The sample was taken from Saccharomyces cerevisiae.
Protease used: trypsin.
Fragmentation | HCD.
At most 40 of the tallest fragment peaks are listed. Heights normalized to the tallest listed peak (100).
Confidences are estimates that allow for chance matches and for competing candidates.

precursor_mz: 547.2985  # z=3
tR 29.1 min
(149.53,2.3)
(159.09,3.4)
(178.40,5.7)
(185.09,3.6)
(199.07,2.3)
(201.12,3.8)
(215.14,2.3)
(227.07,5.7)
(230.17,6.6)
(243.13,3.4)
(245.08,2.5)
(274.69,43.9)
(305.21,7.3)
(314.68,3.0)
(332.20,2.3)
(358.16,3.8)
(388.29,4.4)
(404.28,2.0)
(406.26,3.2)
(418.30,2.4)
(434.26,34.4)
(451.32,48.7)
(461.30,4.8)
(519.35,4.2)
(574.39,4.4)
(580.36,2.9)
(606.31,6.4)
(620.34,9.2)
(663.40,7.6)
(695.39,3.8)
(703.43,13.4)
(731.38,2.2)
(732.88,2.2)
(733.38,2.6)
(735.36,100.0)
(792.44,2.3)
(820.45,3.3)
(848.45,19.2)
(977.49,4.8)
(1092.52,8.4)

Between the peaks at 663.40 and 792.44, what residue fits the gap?
gap=129.04; residue=glutamate (E); residue mass=129.04

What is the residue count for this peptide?
A total of 8 residues.

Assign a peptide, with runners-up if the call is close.
* [+304.2071]-EWDLEDPK[+304.2071] [0.99]

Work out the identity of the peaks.
735.36 is b3, 451.32 is y1, 274.69 is y2(2+), 434.26 is b1, 848.45 is b4, 620.34 is b2, 1092.52 is b6, 663.40 is y3, 305.21 is cleaved tag, 227.07 is ED-18 internal, 977.49 is b5, 358.16 is DLE internal, 243.13 is LE internal, 159.09 is imm. W, 820.45 is a4, 406.26 is a1, 245.08 is ED internal, 215.14 is LE-28 internal, 792.44 is y4, 332.20 is y3(2+)

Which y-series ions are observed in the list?
y1, y2, y3 and y4.

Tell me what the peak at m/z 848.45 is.
The peak at m/z 848.45 belongs to b4, i.e. the first 4 residues (EWDL), charge 1+.

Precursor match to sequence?
The m/z calculates to 547.2990, so the error is -0.8 ppm.

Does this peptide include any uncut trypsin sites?
Zero.